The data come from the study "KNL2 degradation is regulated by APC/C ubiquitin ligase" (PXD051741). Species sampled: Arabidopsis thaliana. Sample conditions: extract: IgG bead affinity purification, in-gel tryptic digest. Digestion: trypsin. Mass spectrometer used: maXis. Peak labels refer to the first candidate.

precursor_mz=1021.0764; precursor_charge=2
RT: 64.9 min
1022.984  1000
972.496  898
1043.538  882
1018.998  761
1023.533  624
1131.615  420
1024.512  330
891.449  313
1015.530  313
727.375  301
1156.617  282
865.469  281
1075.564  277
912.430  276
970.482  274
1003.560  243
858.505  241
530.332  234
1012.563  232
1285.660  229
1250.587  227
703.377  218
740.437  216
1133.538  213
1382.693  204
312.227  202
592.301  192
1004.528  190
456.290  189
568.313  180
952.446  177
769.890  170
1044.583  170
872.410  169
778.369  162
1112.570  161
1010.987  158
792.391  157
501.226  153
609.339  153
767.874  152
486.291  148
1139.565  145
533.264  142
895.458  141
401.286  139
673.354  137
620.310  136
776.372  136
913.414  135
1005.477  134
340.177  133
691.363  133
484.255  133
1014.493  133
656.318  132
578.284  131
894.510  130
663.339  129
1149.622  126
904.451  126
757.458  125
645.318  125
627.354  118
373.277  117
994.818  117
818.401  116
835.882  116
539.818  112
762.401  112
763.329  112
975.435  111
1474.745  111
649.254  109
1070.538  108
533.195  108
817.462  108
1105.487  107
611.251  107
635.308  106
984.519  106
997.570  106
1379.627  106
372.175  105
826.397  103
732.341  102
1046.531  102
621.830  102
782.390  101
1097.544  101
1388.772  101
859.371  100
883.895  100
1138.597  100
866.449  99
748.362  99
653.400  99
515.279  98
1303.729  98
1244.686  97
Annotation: 312.227 b3; 401.286 y3; 530.332 y4; 653.400 b6; 740.437 b7; 757.458 y6; 858.505 y7; 865.469 y15(2+); 997.570 b10; 1012.563 p-NH3(2+); 1044.583 y8; 1131.615 y9; 1244.686 y10; 1388.772 y12
Potential peptides:
1) VLVLNNSGLSWTQVEILR, 90%
Modifications: none | Elemental formula: C92H153N25O27 | Share of listed intensity explained: 14% | Bonds covered: 10 of 17 | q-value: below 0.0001 | Neutral mass: 2040.138 Da